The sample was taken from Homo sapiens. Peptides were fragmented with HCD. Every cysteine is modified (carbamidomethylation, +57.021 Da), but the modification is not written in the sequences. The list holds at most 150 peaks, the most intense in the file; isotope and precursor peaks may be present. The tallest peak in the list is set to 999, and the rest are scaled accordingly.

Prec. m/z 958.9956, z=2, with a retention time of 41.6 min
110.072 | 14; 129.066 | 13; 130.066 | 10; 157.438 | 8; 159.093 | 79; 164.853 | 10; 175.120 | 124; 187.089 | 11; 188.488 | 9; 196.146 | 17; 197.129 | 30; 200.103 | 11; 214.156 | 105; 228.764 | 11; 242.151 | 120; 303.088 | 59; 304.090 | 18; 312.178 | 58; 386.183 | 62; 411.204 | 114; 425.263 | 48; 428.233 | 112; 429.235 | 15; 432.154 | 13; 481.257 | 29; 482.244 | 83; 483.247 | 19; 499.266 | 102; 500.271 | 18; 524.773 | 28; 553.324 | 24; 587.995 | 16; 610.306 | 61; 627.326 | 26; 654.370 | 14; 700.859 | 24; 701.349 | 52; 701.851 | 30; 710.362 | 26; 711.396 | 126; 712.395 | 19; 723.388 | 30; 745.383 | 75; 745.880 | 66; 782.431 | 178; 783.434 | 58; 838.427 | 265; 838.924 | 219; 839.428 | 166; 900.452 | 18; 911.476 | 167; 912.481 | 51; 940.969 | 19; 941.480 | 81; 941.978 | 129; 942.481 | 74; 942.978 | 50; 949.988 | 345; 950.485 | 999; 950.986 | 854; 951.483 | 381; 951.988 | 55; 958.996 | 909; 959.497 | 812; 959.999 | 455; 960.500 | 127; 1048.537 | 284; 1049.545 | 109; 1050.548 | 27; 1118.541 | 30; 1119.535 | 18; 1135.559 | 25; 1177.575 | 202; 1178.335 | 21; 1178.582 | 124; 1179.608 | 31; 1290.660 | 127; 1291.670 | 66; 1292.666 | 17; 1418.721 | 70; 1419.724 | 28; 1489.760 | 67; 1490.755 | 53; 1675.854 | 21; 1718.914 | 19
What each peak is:
- imm(H), 110.072
- internal AG, 129.066
- imm(W), 159.093
- y1, 175.120
- internal AQ, 200.103
- a2, 214.156
- b2, 242.151
- y2, 312.178
- internal WAQ, 386.183
- b3-NH3, 411.204
- y3, 425.263
- b3, 428.233
- b3 13C, 429.235
- b4-H2O, 481.257
- b4-NH3, 482.244
- b4-NH3 13C, 483.247
- b4, 499.266
- b4 13C, 500.271
- y9++, 524.773
- y4, 553.324
- b5-NH3, 610.306
- b5, 627.326
- y5, 654.370
- y12-H2O++, 700.859
- y12-NH3++, 701.349
- y12-NH3++ 13C, 701.851
- y6, 711.396
- y6 13C, 712.395
- b6-NH3, 723.388
- y13++, 745.383
- y13++ 13C, 745.880
- y7, 782.431
- y7 13C, 783.434
- y14++, 838.427
- y14++ 13C, 838.924
- y14++ 13C2, 839.428
- y8, 911.476
- y8 13C, 912.481
- precursor-H2O++, 949.988
- precursor-NH3++, 950.485
- precursor-NH3++ 13C, 950.986
- precursor-NH3++ 13C2, 951.483
- precursor-NH3++ 13C3, 951.988
- precursor++, 958.996
- precursor++ 13C, 959.497
- precursor++ 13C2, 959.999
- precursor++ 13C3, 960.500
- y9, 1048.537
- y9 13C, 1049.545
- y9 13C2, 1050.548
- b9-NH3, 1118.541
- b9-NH3 13C, 1119.535
- b9, 1135.559
- y10, 1177.575
- y10 13C, 1178.582
- y11, 1290.660
- y11 13C, 1291.670
- y11 13C2, 1292.666
- y12, 1418.721
- y12 13C, 1419.724
- y13, 1489.760
- y13 13C, 1490.755
- y14, 1675.854
Candidate sequences:
- QIWAQLEHEAGTQLHR [99%]
Chemical formula: C84H129N27O25 | Precursor mass error: +5.9 ppm | Share of listed intensity explained: 93% | Bond coverage: 14 of 15 | Protein: Peroxisomal sarcosine oxidase (PIPOX, Q9P0Z9) | Location: 73-88